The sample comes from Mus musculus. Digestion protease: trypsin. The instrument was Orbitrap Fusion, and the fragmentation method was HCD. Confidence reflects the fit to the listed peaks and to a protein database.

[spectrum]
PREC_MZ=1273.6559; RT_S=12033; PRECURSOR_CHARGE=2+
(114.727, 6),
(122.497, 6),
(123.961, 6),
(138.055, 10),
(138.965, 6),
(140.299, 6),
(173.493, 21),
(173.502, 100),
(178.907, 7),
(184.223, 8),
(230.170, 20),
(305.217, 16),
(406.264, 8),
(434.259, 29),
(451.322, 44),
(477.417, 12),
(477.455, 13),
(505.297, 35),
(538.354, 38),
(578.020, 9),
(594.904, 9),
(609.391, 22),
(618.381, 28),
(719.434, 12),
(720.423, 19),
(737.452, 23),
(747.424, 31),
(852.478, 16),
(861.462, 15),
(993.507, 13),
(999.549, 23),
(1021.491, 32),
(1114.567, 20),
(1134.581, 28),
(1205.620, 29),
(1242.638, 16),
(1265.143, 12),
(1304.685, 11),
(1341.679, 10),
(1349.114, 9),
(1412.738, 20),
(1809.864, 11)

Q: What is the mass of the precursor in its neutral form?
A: 2545.297 Da, from (m/z − 1.00728) × 2.

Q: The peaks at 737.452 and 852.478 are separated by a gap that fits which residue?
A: The difference is 115.026, which corresponds to aspartate (D), residue mass 115.027.

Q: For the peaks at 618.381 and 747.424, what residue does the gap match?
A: The spacing comes out at 129.043. That corresponds to glutamate (E), residue mass 129.043.

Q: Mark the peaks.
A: 305.217: whole tag; 406.264: a(1)+; 434.259: b(1)+; 451.322: y(1)+; 505.297: b(2)+; 538.354: y(2)+; 609.391: y(3)+; 618.381: b(3)+; 719.434: y(4)-H2O+; 720.423: y(4)-NH3+; 737.452: y(4)+; 747.424: b(4)+; 852.478: y(5)+; 861.462: b(5)+; 993.507: a(6)+; 999.549: y(6)+; 1021.491: b(6)+; 1114.567: y(7)+; 1134.581: b(7)+; 1205.620: b(8)+; 1242.638: y(8)+; 1265.143: parent-NH3++; 1304.685: b(9)+; 1412.738: y(10)+; 1809.864: b(13)+

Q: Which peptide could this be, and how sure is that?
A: [TMTpro]-EALENC[Carbamidomethyl]IAVQDFDQASK[TMTpro] [0.99]

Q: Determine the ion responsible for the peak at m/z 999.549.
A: Assignment for m/z 999.549: y(6)+, i.e. the last 6 residues (FDQASK), charge 1+.

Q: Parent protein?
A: Non-SMC condensin I complex, subunit G (Ncapg, E9PWG6), residues 502 to 518.

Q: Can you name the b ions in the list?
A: b1, b2, b3, b4, b5, b6, b7, b8, b9 and b13.